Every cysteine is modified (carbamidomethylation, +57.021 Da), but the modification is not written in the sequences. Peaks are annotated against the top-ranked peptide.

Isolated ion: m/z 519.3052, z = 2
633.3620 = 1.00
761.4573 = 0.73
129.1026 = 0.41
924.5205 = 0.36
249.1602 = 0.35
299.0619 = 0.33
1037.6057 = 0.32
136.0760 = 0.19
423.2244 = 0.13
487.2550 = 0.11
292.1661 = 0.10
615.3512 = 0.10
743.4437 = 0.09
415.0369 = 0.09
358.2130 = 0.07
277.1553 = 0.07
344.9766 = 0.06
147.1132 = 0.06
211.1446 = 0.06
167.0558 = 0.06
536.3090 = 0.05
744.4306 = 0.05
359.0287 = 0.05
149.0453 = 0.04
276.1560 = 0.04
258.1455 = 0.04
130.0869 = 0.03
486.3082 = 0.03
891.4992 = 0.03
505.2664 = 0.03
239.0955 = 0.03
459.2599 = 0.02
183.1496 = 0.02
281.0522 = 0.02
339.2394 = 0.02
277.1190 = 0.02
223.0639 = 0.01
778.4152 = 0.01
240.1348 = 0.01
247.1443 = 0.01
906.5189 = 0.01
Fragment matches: y1-H2O 129.1026, y1-NH3 130.0869, imm(Y) 136.0760, y1 147.1132, int PL-CO 183.1496, int PL 211.1446, a2 249.1602, y2-H2O 258.1455, y2 276.1560, int FE 277.1190, b2 277.1553, int YK 292.1661, int KPL 339.2394, int PLF 358.2130, y3 423.2244, int KPLF 486.3082, int PLFE 487.2550, y4 536.3090, y5-H2O 615.3512, y5 633.3620, y6-H2O 743.4437, y6 761.4573, b7 891.4992, y7-H2O 906.5189, y7 924.5205, precursor 1037.6057
Rank 1: LYKPLFEK
Confidence: 0.99
Mods: none | Precursor mass error: +0.1 ppm | Matched intensity: 84% | Bonds covered: 7 of 7 | Neutral mass: 1036.596 Da | Residues the ladder does not order: none

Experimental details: The study's record names Spodoptera frugiperda and Trichoplusia ni. Sample conditions: strain: High Five; material: cells; extract: tryptic peptides, high pH reversed-phase prefractionated; method: MaxQuant Andromeda peak list, HCD FTMS. Digestion enzyme: trypsin. Fragments with a clear isotope pattern were recalculated as singly charged ions.